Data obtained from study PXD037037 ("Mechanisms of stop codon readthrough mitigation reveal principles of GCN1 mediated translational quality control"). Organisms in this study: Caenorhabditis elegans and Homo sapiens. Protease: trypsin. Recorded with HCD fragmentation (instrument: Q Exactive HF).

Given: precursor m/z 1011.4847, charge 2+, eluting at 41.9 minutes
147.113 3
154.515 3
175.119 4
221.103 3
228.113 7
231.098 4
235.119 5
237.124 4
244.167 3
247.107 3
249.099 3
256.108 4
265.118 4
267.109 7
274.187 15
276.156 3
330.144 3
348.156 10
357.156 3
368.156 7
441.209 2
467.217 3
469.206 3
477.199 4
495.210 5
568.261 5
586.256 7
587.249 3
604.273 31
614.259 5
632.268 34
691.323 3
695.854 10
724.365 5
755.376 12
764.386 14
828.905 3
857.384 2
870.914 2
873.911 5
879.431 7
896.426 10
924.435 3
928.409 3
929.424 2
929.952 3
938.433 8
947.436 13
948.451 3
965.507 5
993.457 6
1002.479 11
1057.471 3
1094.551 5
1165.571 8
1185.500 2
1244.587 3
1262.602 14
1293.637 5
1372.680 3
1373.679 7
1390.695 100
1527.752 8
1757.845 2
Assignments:
| m/z | ion |
|---|---|
| 147.113 | y1 |
| 276.156 | y2 |
| 568.261 | y4 |
| 724.365 | y5 |
| 965.507 | y7 |
| 1094.551 | y8 |
| 1165.571 | y9 |
| 1293.637 | y10 |
| 1390.695 | y11 |
| 695.854 | y11²⁺ |
| 1527.752 | y12 |
| 764.386 | y12²⁺ |
| 828.905 | y13²⁺ |
| 1757.845 | y14 |
| 879.431 | y14²⁺ |
| 929.952 | y15²⁺ |
| 265.118 | b2 |
| 495.210 | b4 |
| 632.268 | b5 |
| 857.384 | b7 |
| 928.409 | b8 |
| 1057.471 | b9 |
| 873.911 | b14²⁺ |
| 938.433 | b15²⁺ |
| 1372.680 | y11-H2O |
| 1373.679 | y11-NH3 |
| 755.376 | y12-H2O²⁺ |
| 870.914 | y14-NH3²⁺ |
| 247.107 | b2-H2O |
| 348.156 | b3-H2O |
| 477.199 | b4-H2O |
| 614.259 | b5-H2O |
| 929.424 | b15-H2O²⁺ |
| 237.124 | a2 |
| 467.217 | a4 |
| 604.273 | a5 |
| 1002.479 | parent-H2O²⁺ |
| 231.098 | internal TE |
| 235.119 | internal HP |
| 249.099 | internal EH-H2O |
| 267.109 | internal EH |
| 368.156 | internal TEH |
| 469.206 | internal TTEH |
Peptide call: YTTEHPQAEQIRYEEK (prob. 0.99)
Molecular formula: C88H132N24O31
Calculated mass: 2020.9490 Da
Error: +2.9 ppm
Bond coverage: 13 of 15
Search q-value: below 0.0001
Source protein: Protein F37C4.5 (F37C4.5, O44400)
Residues: 540-555
Protein's organism: Caenorhabditis elegans
Measured neutral mass: 2020.955 Da